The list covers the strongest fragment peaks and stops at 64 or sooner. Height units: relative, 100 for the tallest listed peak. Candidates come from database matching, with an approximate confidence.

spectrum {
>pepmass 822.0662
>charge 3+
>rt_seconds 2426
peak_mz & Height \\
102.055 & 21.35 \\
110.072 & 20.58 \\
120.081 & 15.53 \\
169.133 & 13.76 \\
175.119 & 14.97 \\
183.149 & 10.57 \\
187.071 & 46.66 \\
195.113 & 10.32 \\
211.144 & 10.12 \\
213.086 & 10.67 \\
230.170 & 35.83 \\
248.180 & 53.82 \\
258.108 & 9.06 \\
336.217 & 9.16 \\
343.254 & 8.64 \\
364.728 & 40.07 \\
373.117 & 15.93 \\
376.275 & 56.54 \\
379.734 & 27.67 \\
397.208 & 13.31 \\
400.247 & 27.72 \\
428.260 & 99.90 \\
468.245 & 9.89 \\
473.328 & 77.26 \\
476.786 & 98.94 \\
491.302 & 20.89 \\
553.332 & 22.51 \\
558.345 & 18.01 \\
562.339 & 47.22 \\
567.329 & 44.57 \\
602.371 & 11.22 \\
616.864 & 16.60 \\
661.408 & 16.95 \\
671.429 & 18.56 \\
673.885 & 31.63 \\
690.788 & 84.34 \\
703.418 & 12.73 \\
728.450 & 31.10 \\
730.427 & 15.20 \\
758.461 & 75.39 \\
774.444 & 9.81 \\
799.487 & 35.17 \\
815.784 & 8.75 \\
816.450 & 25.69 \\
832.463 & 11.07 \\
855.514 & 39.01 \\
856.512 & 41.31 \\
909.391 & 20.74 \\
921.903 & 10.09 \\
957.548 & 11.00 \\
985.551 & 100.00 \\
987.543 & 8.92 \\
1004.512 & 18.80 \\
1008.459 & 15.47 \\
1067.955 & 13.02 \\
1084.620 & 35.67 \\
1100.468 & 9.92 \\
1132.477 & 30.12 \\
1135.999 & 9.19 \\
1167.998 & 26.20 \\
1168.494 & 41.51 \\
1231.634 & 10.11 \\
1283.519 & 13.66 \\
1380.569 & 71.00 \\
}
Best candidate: (tmt)-LTNLGAGEVPN(deam)C(cam)VTNMQMER
P(correct): 0.99
Modified residues: a TMT 6/10/11-plex tag on the N-terminus, deamidation on N11 and carbamidomethylation on C12
Elemental formula: C98[13C]4H171N28[15N]O35S3
Calculated monoisotopic mass: 2463.1759 Da
Matched intensity: 34%
Backbone bonds with an ion: 13 of 19
Protein's organism: Oceanidesulfovibrio marinus
Neutral mass: 2463.177 Da
Order not shown by the fragments: T2-N3, T14-E19
Peaks accounted for: 175.12 y(1); 909.39 y(7); 1008.46 y(8); 1168.49 y(9); 1283.52 y(10); 1380.57 y(11); 690.79 y(11)^2; 343.25 b(1); 558.35 b(3); 671.43 b(4); 728.45 b(5); 799.49 b(6); 856.51 b(7); 985.55 b(8); 1084.62 b(9); 258.11 internal-AGE; 373.12 internal-PN(deam)C(cam); 102.06 imm. E; 230.17 intact tag

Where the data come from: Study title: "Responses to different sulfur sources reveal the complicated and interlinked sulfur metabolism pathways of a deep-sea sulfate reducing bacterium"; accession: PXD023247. Sample organism: Oceanidesulfovibrio marinus. Proteins were subjected to digestion with trypsin. Tandem mass spectra were obtained on Q Exactive Plus by means of HCD fragmentation.